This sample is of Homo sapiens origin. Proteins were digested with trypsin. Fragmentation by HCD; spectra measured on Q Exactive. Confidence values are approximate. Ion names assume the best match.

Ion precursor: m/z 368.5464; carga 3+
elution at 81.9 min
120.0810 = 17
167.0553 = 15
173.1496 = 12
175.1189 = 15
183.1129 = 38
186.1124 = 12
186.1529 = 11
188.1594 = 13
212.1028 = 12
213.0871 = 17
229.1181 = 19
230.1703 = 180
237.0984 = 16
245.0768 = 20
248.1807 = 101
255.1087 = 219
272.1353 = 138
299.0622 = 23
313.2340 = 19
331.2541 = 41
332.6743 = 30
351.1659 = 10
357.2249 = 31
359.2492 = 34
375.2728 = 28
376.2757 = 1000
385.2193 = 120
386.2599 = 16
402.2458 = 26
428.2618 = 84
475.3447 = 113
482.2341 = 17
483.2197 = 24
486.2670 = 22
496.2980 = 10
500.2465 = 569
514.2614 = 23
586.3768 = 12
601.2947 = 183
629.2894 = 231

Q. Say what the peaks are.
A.
y1 +K[TMT6plex]: 376.2757
y2 +V: 475.3447
b2 +DR: 272.1353
b3 +L: 385.2193
b4 +D: 500.2465
b5 +E: 629.2894
y1-NH3: 359.2492
y3-H2O: 586.3768
b2-NH3: 255.1087
b4-H2O: 482.2341
b4-NH3: 483.2197
a3: 357.2249
a5: 601.2947
internal LD: 229.1181
internal DE: 245.0768
internal RLDE: 514.2614
intact tag: 230.1703

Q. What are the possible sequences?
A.
* DRLDEVK[TMT6plex]: 0.99

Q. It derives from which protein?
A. Apolipoprotein E (APOE, P02649), residues 245 to 251.

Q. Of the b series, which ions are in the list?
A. b2, b3, b4 and b5.

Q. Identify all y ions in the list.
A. y1 and y2.

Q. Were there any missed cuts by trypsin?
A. 1, C-terminal to R2.